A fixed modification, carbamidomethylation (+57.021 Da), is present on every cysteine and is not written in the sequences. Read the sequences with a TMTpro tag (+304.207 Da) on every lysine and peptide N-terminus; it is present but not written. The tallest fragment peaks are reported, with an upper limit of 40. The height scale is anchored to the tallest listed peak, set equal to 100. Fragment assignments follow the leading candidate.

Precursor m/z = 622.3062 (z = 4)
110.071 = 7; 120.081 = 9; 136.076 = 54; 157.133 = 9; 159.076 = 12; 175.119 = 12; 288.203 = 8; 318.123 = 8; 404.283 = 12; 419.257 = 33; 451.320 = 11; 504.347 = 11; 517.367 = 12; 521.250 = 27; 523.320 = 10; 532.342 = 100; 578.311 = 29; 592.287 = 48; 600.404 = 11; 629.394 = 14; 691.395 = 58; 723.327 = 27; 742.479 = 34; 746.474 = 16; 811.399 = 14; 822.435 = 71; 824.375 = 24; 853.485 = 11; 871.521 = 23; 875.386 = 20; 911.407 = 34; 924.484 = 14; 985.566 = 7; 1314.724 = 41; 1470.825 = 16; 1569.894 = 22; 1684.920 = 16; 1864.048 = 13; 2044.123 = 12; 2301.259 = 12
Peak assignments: y1 +R at 175.119; y4 +SVC at 521.250; y5 +A at 592.287; y6 +M at 723.327; y7 +T at 824.375; y8 +S at 911.407; b1 +N at 419.257; b2 +L at 532.342; b3 +P at 629.394; b4 +I at 742.479; b5 +E at 871.521; b6 +N at 985.566; y2-17 at 318.123; a2 at 504.347; int AS at 159.076
Peptide: NLPIENTTDCLSTMASVCR
Estimated confidence: 0.99
Molecular formula: C95[13C]7H173N27[15N]2O36S3
Intensity explained: 45%
Bonds covered: 12 of 18
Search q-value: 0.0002
Protein match: Fam49b protein (Cyrib, B2GUZ9)
Observed mass: 2485.196 Da
Order not shown by the fragments: T7-L11, S16-C18

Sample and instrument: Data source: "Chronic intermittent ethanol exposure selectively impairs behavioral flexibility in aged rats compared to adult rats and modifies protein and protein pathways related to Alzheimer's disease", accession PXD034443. Sample origin: Rattus norvegicus. Sample details: material: hippocampus; time: young adult (8 weeks old at start); tmt mix: ethanol gavage and water gavage rats; fraction: 24. Digestion protease: trypsin. Data were collected on Q Exactive HF.